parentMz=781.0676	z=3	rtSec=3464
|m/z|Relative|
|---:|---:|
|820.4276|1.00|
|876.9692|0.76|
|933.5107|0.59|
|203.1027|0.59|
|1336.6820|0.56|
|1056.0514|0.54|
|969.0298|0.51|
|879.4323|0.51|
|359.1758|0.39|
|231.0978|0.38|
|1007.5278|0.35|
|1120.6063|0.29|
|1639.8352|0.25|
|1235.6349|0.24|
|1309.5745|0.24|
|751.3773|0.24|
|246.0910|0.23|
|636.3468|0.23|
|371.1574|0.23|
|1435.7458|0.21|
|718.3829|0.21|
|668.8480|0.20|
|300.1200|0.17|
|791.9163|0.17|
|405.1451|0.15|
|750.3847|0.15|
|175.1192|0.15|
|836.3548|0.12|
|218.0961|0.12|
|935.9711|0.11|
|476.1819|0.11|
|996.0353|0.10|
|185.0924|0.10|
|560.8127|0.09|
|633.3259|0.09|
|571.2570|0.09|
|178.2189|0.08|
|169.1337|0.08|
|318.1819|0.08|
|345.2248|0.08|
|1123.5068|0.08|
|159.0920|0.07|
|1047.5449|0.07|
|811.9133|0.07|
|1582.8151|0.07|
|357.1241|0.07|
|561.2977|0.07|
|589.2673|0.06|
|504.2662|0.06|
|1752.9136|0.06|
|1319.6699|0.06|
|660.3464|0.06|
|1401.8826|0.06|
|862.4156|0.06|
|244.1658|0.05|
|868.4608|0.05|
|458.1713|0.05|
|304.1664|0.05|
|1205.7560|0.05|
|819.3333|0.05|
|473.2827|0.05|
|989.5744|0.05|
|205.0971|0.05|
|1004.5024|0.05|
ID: TEC(pam)ALLGFVTDLKQDYQAVR
Probability: 0.90
Other possibilities: none close
Modified residues: propionamide on C3
Calculated mass: 2340.1784 Da
Error: +1.1 ppm
Intensity explained: 83%
Bond coverage: 17 of 19
Protein: Plasma membrane calcium-transporting ATPase 4 (ATP2B4, P23634)
Location: 535-554
Residues the ladder does not order: T1-E2, A18-V19
Ion assignments: y1 at 175.1192; a2 at 203.1027; GF internal at 205.0971; C(pam)A-CO internal at 218.0961; b2 at 231.0978; C(pam)A internal at 246.0910; GFV internal at 304.1664; LGF internal at 318.1819; y3 at 345.2248; C(pam)AL internal at 359.1758; b3 at 405.1451; b4-H2O at 458.1713; y4 at 473.2827; b4 at 476.1819; y8^2 at 504.2662; y9^2 at 560.8127; b5-H2O at 571.2570; b5 at 589.2673; y5 at 636.3468; y11^2 at 668.8480; y12^2 at 718.3829; y6 at 751.3773; y13^2 at 791.9163; y14-NH3^2 at 811.9133; y14^2 at 820.4276; y7-NH3 at 862.4156; y15-NH3^2 at 868.4608; y15^2 at 876.9692; y7 at 879.4323; y16^2 at 933.5107; y17^2 at 969.0298; y8 at 1007.5278; y18-NH3^2 at 1047.5449; y18^2 at 1056.0514; y9 at 1120.6063; y10 at 1235.6349; y11-NH3 at 1319.6699; y11 at 1336.6820; y12 at 1435.7458; y13 at 1582.8151; y14 at 1639.8352; y15 at 1752.9136

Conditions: Derived from Homo sapiens. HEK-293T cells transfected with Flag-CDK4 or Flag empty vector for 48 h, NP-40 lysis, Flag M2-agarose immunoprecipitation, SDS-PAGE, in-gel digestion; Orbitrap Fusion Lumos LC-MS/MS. Recorded for this sample: strain: HEK-293T; material: cells; genotype: Flag empty vector; treatment: anti-Flag immunoprecipitation; time: 48 h after transfection; extract: Flag M2-agarose pull-down, SDS-PAGE. Digestion enzyme: trypsin. Peptides were fragmented with HCD and the spectra were recorded on Orbitrap Fusion Lumos.